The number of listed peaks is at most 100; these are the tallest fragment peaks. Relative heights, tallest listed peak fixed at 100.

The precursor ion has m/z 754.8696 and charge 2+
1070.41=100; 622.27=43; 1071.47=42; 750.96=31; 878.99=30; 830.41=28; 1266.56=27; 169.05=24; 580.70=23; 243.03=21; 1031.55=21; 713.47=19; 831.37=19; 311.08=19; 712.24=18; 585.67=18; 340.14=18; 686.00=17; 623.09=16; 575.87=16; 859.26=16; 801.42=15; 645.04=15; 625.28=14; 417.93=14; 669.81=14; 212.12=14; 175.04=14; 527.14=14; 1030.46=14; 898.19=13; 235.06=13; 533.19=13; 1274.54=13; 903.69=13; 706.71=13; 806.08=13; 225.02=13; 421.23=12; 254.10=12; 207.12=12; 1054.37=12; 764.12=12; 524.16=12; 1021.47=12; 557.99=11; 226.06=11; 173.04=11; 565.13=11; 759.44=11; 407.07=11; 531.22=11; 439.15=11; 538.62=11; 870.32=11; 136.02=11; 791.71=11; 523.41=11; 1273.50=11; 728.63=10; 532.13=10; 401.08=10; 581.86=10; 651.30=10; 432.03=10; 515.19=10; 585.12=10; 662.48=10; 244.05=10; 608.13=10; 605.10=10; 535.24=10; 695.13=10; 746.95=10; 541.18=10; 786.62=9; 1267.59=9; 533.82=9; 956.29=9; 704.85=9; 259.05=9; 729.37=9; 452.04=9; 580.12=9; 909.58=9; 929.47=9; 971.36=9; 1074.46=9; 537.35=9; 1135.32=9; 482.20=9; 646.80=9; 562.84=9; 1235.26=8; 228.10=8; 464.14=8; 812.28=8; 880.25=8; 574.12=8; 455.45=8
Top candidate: QNPVPNAYTFAMR, probability 99%
Mods: none
Formula: C67H101N19O19S
Theoretical neutral mass: 1507.7242 Da
Precursor error: +0.3 ppm
Cleavages seen: 7 of 12
Source protein: Peptidase M48, Ste24p (Tery_1907, Q114B2)
Stretches of unproven order: Q1-N2, P5-N6, A7-Y8, F10-M12
Explained peaks: [(175.04, "y1"), (524.16, "y4"), (625.28, "y5"), (859.26, "y7"), (1070.41, "y9"), (1266.56, "y11"), (243.03, "b2"), (340.14, "b3"), (439.15, "b4"), (225.02, "b2-H2O"), (622.27, "a6"), (421.23, "b4-H2O or y7-H2O^2+"), (136.02, "immonium Y"), (1071.47, "y9 M+1"), (1267.59, "y11 M+1")]

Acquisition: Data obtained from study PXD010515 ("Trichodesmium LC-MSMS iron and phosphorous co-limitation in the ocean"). The sample material stems from Trichodesmium erythraeum IMS101. Experimental condition: strain: IMS101. Peptides were produced with trypsin as the protease. Spectra from Orbitrap Fusion. Expect fragment mass errors of up to 0.5 m/z.